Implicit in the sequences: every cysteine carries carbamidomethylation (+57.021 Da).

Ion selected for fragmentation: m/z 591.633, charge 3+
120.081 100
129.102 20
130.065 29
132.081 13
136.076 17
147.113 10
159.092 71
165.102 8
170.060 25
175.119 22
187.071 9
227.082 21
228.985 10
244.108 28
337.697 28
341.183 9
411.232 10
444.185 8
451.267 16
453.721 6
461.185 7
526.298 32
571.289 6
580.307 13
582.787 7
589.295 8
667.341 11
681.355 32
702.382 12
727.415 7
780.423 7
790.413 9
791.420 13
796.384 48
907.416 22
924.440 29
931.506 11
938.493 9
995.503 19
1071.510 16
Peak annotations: 175.119 -> y1; 451.267 -> y3; 580.307 -> y4; 681.355 -> y5; 796.384 -> y6; 924.440 -> y7; 1071.510 -> y8; 341.183 -> b3; 589.295 -> b5; 702.382 -> b6; 907.416 -> y7-NH3; 453.721 -> y7-H2O^2; 571.289 -> b5-H2O; 120.081 -> immonium F; 136.076 -> immonium Y
Best hit: PDKTFIFQDTEYIR (confidence 99%)
Modifications: none | Elemental formula: C82H121N19O25 | Theoretical neutral mass: 1771.8781 Da | Bond coverage: 9 of 13 | Cleavage: one end was not made by the enzyme

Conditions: Recorded for this sample: organism: Metallosphaera javensis; material: whole cells; treatment: none (host monoculture). The sample was digested using trypsin. The measurements used Orbitrap Exploris 480 as the mass spectrometer and HCD for fragmentation.